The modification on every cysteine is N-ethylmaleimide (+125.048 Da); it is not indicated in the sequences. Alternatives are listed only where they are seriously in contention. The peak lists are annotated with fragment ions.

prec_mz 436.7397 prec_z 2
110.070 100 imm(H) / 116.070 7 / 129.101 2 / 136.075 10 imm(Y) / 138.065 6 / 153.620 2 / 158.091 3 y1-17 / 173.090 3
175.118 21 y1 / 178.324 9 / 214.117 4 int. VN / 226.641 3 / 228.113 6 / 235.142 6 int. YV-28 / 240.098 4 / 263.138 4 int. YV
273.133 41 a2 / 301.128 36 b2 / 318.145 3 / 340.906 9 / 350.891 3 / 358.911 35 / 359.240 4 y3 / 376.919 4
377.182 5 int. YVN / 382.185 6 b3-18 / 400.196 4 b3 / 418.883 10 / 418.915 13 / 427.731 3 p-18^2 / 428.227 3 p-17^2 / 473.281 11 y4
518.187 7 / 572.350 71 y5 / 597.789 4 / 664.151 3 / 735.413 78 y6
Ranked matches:
1. HYVNLAR - very strong
Mods: none | Precursor mass error: -1.8 ppm | Cleavages seen: 5 of 6 | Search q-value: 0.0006 | Order not shown by the fragments: L5-A6

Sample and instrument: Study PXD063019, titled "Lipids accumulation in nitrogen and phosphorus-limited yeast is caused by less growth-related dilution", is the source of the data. Species in the dataset: Yarrowia lipolytica and Rhodotorula toruloides. Sample conditions: strain: IFO0880; material: cells; method: label-free data-dependent acquisition, Orbitrap Fusion Lumos. Digestion was done with trypsin. The experiment used HCD for fragmentation.